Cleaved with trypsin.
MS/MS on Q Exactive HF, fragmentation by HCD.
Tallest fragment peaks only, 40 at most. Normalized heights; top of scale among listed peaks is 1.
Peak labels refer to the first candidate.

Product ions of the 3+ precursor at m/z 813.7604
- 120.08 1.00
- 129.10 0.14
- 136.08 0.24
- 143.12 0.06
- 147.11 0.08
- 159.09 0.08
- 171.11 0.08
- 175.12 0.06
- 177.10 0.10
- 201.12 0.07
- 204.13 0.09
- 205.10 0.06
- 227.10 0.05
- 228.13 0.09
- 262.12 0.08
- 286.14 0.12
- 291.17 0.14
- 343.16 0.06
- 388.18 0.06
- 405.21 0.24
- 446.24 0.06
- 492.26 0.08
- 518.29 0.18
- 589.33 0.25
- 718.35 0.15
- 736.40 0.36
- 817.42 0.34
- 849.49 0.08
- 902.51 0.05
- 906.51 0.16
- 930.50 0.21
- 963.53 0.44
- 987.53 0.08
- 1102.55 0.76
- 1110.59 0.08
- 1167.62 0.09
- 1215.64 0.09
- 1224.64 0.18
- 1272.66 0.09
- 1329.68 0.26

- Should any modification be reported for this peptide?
  No, nothing to report.

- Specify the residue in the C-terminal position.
  K (lysine).

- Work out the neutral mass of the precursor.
  Computed: 2438.259 Da. Method: (m/z − 1.00728) × 3.

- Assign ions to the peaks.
  y1 at 147.11; y2 at 204.13; y3 at 291.17; y4 at 405.21; y5 at 518.29; y6 at 589.33; y7 at 736.40; y8 at 849.49; y9 at 906.51; y10 at 963.53; y11 at 1110.59; y12 at 1167.62; y13 at 1224.64; b4 at 492.26; b6 at 718.35; b7 at 817.42; b8 at 930.50; b9 at 987.53; b10 at 1102.55; b11 at 1215.64; b12 at 1272.66; b13 at 1329.68; y1-H2O at 129.10; y4-NH3 at 388.18; a8 at 902.51; int(LG-CO) at 143.12; int(LG) at 171.11; int(GF-CO) at 177.10; int(GF) at 205.10; int(PE) at 227.10; int(LN) at 228.13; int(GGF) at 262.12; int(LGD) at 286.14; int(GDLG) at 343.16; int(FALN) at 446.24; Imm-F at 120.08; Imm-Y at 136.08

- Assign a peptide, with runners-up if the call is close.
    ATYRPEVLGDLGGFGGLFALNSGK | secure, 99%

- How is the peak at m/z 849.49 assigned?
  m/z 849.49 is due to y8, that is, the last 8 residues (LFALNSGK), charge 1+.

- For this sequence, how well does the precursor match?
  The computed m/z is 813.7604; the error is therefore 0.0 ppm.